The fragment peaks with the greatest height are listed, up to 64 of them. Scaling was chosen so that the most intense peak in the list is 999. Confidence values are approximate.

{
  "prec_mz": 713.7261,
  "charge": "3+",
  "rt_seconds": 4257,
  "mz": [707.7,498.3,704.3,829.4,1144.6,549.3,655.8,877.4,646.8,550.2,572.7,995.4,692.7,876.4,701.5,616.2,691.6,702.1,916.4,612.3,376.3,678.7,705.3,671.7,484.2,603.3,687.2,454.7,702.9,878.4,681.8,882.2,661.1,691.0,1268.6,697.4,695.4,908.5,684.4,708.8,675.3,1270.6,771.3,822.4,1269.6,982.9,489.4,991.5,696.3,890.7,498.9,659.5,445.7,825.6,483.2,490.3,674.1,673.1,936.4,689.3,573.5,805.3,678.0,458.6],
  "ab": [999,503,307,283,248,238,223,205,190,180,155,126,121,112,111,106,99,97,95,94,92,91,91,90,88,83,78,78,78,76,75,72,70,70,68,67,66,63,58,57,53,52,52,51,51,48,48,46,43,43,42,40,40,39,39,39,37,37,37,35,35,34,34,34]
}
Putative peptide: (tmt)-GNVLASHSPMSPENIK(tmt)
P(correct): 0.99
Molecular formula: C87[13C]8H157N23[15N]2O28S | Monoisotopic mass: 2138.1560 Da | Precursor error: +0.2 ppm | Matched intensity: 53% | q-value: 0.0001 | Organism: Mus musculus | Measured neutral mass: 2138.156 Da | Order not shown by the fragments: G1-A5, S6-H7, P9-M10, E13-I15
Annotated peaks: y1 376.3; b7++ 454.7; b3-NH3 483.2; b8++ 498.3; y8++ 572.7; y3 or b10-H2O++ 603.3; b10++ 612.3; y9++ 616.2; b11-H2O++ 646.8; b11++ 655.8; b5 684.4; b12++ 704.3; precursor-H2O+++ 707.7; y5 829.4; b7 908.5; y6 916.4; b8 995.4; y8 1144.6

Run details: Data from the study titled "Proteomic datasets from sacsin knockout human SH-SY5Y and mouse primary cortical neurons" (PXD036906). The sample was obtained from Mus musculus. The digesting enzyme was trypsin. Precursors were fragmented using CID. Fragment masses are of low resolution, good to about 0.5 m/z.